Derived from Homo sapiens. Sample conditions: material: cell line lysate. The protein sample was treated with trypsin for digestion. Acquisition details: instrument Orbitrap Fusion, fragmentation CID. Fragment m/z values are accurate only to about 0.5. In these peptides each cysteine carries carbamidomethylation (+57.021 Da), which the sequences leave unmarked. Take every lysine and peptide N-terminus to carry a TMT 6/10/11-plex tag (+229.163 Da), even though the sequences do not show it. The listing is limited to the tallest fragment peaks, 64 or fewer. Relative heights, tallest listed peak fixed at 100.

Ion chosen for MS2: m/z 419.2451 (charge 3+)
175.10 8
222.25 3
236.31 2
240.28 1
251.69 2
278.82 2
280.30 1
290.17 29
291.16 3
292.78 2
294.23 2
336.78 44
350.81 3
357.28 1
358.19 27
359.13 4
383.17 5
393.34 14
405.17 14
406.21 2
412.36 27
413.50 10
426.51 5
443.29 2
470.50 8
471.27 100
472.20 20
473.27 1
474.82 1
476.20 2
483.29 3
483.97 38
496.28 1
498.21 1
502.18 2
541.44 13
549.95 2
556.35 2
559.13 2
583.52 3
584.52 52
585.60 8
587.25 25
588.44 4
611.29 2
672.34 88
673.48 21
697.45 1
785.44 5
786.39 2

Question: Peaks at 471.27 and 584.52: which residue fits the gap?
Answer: A gap of 113.25 fits leucine or isoleucine (L/I), residue mass 113.08.

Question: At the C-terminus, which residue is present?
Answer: Arginine (R).

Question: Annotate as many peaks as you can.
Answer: 175.10 y1, 290.17 y2, 405.17 y3, 476.20 y4, 559.13 y5, 672.34 y6, 336.78 y6++, 785.44 y7, 393.34 y7++, 358.19 b1, 471.27 b2, 584.52 b3, 697.45 b4, 426.51 b6++, 483.97 b7++, 541.44 b8++, 443.29 a2, 359.13 b1 isotope, 406.21 y3 isotope, 472.20 b2 isotope, 585.60 b3 isotope, 673.48 y6 isotope, 786.39 y7 isotope

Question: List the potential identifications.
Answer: QLLLT(-h2o)ADDR
Match confidence: 90%

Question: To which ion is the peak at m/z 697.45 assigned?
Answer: Ion b4 is the peak at m/z 697.45: the first 4 residues (QLLL), charge 1+.

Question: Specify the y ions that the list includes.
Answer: y1, y2, y3, y4, y5, y6 and y7.